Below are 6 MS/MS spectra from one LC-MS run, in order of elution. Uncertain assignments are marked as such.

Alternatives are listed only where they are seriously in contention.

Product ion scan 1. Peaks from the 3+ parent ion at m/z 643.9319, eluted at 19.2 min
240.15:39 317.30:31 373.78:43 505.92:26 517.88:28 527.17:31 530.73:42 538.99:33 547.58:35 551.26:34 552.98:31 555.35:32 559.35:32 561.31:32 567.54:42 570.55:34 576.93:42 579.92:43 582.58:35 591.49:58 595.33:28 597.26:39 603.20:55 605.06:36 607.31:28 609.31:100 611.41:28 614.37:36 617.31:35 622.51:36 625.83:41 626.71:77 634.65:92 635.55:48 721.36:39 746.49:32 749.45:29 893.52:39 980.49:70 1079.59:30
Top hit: unidentified

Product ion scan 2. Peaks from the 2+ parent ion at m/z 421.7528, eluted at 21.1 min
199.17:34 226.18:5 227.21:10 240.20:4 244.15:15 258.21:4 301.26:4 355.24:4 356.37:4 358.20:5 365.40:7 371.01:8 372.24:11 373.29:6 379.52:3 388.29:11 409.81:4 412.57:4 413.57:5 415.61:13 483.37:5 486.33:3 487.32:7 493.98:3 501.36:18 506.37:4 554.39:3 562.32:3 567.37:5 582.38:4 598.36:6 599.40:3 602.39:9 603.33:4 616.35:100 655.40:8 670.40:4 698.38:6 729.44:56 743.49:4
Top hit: LLDEKPK
Conf.: 95%
Assignments: 244.15 -> y2 | 372.24 -> y3 | 501.36 -> y4 | 616.35 -> y5 | 729.44 -> y6 | 227.21 -> b2 | 226.18 -> y2-H2O | 355.24 -> y3-NH3 | 483.37 -> y4-H2O | 598.36 -> y5-H2O | 582.38 -> b5-NH3 | 199.17 -> a2

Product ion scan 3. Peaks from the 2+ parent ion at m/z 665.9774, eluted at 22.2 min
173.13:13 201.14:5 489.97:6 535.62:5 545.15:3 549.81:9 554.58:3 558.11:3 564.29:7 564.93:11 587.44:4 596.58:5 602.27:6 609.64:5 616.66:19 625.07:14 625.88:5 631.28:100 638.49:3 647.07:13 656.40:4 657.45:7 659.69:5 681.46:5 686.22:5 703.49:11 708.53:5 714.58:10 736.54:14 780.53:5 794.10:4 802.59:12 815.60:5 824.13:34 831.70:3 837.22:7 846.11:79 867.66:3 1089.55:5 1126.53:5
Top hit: unidentified

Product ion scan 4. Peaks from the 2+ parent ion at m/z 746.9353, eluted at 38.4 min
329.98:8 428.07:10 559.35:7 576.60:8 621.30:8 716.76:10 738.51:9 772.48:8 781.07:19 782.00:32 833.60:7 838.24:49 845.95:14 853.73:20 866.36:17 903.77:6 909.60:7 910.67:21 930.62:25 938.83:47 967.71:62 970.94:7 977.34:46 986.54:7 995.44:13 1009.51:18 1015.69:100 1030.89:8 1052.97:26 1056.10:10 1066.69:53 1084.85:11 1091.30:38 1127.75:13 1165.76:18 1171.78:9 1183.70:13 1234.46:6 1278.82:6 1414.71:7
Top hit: TLLVVGGPPAWLNR
Conf.: 98%
Assignments: 853.73 -> y7 | 910.67 -> y8 | 967.71 -> y9 | 1066.69 -> y10 | 1165.76 -> y11 | 1278.82 -> y12

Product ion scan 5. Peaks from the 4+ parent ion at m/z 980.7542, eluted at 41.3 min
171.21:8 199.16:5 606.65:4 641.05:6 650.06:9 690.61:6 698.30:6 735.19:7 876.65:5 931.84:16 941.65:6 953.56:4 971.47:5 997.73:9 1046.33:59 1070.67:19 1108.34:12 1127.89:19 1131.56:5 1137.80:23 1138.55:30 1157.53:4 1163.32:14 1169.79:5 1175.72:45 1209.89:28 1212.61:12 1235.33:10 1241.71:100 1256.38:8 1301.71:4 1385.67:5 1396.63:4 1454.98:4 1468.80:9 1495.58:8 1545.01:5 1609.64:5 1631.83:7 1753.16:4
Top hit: VVPTLSDALDRLESVAYPLENERAQEAYGVESSIAK
Conf.: 90%
Assignments: 953.56 -> y9 | 876.65 -> y16²⁺ | 997.73 -> y18²⁺ | 1046.33 -> y19²⁺ | 1127.89 -> y20²⁺ | 1163.32 -> y21²⁺ | 1212.61 -> y22²⁺ | 1256.38 -> y23²⁺ | 1070.67 -> y29³⁺ | 1137.80 -> y31³⁺ | 1175.72 -> y32³⁺ | 1241.71 -> y34³⁺ | 199.16 -> b2 | 641.05 -> b12²⁺ | 171.21 -> a2 | 1468.80 -> a14 | 1235.33 -> b34³⁺ or y34-H2O³⁺

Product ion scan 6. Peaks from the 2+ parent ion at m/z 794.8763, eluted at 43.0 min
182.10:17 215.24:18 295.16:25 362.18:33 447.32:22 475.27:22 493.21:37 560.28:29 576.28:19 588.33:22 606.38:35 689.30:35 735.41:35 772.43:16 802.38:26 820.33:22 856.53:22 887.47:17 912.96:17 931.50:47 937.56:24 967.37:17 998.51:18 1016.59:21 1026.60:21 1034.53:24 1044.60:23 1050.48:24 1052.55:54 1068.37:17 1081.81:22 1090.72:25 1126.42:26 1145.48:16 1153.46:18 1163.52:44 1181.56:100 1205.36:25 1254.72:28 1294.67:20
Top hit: TLFMIESDDELIY
Conf.: 99%
Assignments: 182.10 -> y1 | 295.16 -> y2 | 215.24 -> b2 | 362.18 -> b3 | 493.21 -> b4 | 606.38 -> b5 | 735.41 -> b6 | 937.56 -> b8 | 1052.55 -> b9 | 1181.56 -> b10 | 1294.67 -> b11 | 475.27 -> b4-H2O | 588.33 -> b5-H2O | 1034.53 -> b9-H2O | 1163.52 -> b10-H2O

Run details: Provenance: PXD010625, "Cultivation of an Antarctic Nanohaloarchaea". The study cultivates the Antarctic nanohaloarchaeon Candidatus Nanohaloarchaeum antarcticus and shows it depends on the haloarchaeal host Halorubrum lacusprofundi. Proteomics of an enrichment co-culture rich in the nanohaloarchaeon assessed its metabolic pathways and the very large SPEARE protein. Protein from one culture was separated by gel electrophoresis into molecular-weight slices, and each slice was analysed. The sample: run type: fraction series; organism: Candidatus Nanohaloarchaeum antarcticus with Halorubrum lacusprofundi (enrichment co-culture); material: cells (whole cell protein extract); extract: SDS-PAGE gel slice, in-gel trypsin digest; fraction: gel slice below 52 kDa. The protease here was trypsin. The mass spectrometer used for acquisition was Orbitrap Fusion Lumos. Fragment m/z values are accurate only to about 0.5.